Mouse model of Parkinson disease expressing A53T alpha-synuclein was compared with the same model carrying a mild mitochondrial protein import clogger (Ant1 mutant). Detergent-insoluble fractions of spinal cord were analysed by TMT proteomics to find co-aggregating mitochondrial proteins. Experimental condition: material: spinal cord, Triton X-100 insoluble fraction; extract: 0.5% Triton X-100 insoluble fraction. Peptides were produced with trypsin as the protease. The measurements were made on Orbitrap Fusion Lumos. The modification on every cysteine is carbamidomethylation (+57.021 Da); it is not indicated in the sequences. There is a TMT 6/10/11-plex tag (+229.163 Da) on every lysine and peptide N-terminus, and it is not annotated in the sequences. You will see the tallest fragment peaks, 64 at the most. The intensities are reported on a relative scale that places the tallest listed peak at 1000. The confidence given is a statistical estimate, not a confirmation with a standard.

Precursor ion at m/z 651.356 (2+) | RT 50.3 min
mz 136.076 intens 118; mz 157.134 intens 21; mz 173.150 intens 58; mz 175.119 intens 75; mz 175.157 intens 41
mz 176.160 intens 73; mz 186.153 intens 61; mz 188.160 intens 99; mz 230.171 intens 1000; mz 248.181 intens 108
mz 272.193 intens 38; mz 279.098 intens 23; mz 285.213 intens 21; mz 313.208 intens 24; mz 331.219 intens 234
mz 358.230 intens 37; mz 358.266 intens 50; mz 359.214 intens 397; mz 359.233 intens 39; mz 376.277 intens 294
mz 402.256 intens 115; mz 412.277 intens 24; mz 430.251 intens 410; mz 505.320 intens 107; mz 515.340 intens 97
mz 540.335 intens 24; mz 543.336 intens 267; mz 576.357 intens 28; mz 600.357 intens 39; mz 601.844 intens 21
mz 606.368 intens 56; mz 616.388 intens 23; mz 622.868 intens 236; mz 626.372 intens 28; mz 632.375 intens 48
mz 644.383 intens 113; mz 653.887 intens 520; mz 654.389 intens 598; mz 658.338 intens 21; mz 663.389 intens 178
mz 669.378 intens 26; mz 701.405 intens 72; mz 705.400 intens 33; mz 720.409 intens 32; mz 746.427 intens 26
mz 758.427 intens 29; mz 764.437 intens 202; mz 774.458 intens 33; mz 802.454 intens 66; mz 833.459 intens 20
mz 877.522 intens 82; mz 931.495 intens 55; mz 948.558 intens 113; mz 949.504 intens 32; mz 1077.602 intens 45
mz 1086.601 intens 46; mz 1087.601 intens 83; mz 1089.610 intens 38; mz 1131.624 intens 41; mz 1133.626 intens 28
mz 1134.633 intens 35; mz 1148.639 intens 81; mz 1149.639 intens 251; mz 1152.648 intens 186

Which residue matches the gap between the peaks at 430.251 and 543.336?
Here the gap is 113.085, a match for leucine or isoleucine (L/I) with its residue mass of 113.084.

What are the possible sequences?
AELSPEDRR [fairly high]

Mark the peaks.
175.12	y1
230.17	whole tag
313.21	y2-H2O
331.22	y2
402.26	a2
430.25	b2
515.34	a3
543.34	b3

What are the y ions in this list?
y1 and y2.

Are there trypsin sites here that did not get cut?
1 missed: after R8.